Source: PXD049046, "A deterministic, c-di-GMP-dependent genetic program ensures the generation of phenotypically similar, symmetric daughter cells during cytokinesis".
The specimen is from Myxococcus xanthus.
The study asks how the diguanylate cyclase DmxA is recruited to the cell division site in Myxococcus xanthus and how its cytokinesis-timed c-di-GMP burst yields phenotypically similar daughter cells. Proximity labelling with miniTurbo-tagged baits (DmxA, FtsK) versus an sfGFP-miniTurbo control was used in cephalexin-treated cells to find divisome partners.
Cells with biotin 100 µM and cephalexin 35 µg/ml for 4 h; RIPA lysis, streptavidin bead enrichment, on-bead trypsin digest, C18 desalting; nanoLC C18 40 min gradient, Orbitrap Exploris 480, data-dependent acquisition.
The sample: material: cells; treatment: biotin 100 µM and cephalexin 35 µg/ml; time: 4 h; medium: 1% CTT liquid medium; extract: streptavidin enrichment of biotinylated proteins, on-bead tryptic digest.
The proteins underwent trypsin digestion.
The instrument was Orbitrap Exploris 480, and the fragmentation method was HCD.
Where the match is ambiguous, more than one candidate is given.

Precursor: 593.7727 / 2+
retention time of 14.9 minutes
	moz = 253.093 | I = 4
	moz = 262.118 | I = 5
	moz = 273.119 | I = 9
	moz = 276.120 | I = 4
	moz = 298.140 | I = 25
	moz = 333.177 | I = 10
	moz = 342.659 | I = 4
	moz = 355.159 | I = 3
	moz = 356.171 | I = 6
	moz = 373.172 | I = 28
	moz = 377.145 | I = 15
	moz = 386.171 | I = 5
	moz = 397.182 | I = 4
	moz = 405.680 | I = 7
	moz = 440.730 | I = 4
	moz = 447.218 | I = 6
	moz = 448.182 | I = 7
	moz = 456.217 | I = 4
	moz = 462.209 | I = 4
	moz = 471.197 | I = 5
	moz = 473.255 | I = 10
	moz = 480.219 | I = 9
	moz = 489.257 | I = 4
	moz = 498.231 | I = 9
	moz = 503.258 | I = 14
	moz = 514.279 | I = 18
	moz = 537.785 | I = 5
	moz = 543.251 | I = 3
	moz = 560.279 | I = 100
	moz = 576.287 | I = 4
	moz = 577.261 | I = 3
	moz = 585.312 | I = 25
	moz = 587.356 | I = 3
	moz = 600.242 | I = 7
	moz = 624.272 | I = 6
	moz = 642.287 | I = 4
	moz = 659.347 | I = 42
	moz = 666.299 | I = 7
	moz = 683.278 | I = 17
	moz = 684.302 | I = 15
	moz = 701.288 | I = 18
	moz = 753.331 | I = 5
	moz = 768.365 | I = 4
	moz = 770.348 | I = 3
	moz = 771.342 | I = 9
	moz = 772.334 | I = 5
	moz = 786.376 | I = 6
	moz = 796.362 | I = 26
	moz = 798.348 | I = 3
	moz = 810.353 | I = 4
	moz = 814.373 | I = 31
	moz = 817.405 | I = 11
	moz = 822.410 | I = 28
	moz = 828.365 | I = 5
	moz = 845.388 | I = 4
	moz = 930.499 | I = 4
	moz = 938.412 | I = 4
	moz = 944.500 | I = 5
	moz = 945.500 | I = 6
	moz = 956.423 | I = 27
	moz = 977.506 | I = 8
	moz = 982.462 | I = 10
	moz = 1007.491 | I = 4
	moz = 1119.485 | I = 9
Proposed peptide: AFHDETLPAEG
Posterior probability: 0.99
Theoretical neutral mass: 1185.5302 Da | Mass error: +0.5 ppm | Peptide ends: one end was not made by the enzyme | Order not fixed by the main ion series: A1-H3, E10-G11
Labelled peaks:
276.12	y3
298.14	int. PAE
355.16	y4-H2O
356.17	b3
373.17	y4
456.22	b8^2+
471.20	b4
600.24	b5
683.28	b6-H2O
701.29	b6
786.38	a7
796.36	b7-H2O
814.37	b7
982.46	b9